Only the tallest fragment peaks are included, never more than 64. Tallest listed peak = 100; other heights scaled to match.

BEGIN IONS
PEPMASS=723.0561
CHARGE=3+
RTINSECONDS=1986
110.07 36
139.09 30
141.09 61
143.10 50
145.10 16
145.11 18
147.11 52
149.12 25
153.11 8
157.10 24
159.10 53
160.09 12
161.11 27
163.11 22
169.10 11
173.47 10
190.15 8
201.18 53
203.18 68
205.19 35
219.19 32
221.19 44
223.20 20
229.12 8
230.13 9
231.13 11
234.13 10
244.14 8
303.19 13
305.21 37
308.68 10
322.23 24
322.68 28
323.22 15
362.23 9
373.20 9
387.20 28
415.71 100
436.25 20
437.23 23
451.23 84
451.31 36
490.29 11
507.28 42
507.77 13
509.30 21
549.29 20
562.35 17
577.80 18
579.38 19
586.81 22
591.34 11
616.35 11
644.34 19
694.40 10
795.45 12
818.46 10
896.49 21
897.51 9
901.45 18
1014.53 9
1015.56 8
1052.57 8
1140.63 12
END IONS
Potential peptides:
1) (itraq8)-MAHEGALTGVTTDQK(itraq8) (secure)
Modifications: an iTRAQ 8-plex tag on the N-terminus and an iTRAQ 8-plex tag on K15
Calculated mass: 2166.1564 Da
Precursor error: -4.6 ppm
Explained intensity: 41%
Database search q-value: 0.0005
Measured neutral mass: 2166.146 Da
Stretches of unproven order: none
Assigned peaks: 110.07 = Imm-H, 305.21 = tag ion, 322.68 = b3++, 387.20 = b4++, 415.71 = b5++, 436.25 = b1, 451.23 = b6++, 451.31 = y1, 507.28 = b2, 507.77 = b7++, 549.29 = b8-H2O++, 562.35 = y2-NH3, 577.80 = b9-H2O++, 579.38 = y2, 586.81 = b9++, 616.35 = a3, 644.34 = b3, 694.40 = y3, 795.45 = y4, 896.49 = y5, 901.45 = b6, 1014.53 = b7, 1052.57 = y7

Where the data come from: Taxon: Sus scrofa domesticus. Sample conditions: run type: fraction series; strain: Duroc x Landrace x Large White crossbred; material: longissimus dorsi skeletal muscle; multiplexed diets: control (1.31% lysine), lysine deficiency (0.83% lysine), lysine rescue, pooled reference; fraction: 10. Protease used: trypsin. The instrument in this experiment was Orbitrap Fusion; ions were fragmented by HCD.